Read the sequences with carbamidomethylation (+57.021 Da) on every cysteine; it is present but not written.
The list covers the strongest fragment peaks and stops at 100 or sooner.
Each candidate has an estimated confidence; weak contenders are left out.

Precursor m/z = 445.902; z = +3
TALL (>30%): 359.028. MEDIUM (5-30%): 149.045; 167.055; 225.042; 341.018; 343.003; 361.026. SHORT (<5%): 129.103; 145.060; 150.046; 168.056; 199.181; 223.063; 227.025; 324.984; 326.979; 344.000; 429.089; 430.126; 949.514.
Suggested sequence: SGEISYLRPDAK
Confidence: tentative, 60%
Peak labels:
145.060,b2
949.514,y8
129.103,y1-H2O

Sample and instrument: Organisms in this study: Streptococcus pneumoniae TIGR4 and Streptococcus pneumoniae D39. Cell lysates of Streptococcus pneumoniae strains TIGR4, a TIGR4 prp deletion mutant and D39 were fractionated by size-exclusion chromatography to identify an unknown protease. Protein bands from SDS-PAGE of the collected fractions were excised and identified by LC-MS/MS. Sample conditions: strain: TIGR4; genotype: wild type; material: cell lysate; extract: size-exclusion fractions 4-5, >10 kDa, SDS-PAGE band. Cleaved with trypsin. Spectra were acquired on Q Exactive HF.